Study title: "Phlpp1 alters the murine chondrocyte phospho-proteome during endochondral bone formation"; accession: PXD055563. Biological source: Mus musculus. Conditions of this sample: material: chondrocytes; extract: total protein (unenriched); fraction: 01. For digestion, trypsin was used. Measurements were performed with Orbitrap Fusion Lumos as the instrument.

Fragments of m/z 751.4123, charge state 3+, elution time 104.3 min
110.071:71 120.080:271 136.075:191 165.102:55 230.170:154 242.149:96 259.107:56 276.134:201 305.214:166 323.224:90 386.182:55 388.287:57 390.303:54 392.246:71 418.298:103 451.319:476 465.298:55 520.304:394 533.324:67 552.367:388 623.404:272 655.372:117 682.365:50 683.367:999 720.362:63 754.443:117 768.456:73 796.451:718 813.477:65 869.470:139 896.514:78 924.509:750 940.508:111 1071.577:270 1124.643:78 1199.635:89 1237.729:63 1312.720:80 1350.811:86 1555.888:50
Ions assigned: {"y1 +K(tmtpro)": 451.319, "y2 +T": 552.367, "y3 +A": 623.404, "y4 +M": 754.443, "y5 +D": 869.470, "y6 +A": 940.508, "b1 +(tmtpro)-S": 392.246, "b2 +Q": 520.304, "b3 +Y": 683.367, "b4 +L": 796.451, "b5 +Q": 924.509, "b6 +F": 1071.577, "b7 +Q": 1199.635, "b8 +L": 1312.720, "a3": 655.372, "a4": 768.456, "a5": 896.514, "int(LQ)": 242.149, "int(QF)": 276.134, "immonium F": 120.080, "immonium Y": 136.075, "whole tag": 305.214}
Best candidate: (tmtpro)-SQYLQFQLADMATK(tmtpro)
Posterior probability: 99%
Molecular formula: C89[13C]14H164N20[15N]4O29S
Theoretical neutral mass: 2251.2168 Da
Error: -0.8 ppm
Backbone bonds with an ion: 13 of 13
Neutral mass: 2251.215 Da
Order taken from the database: none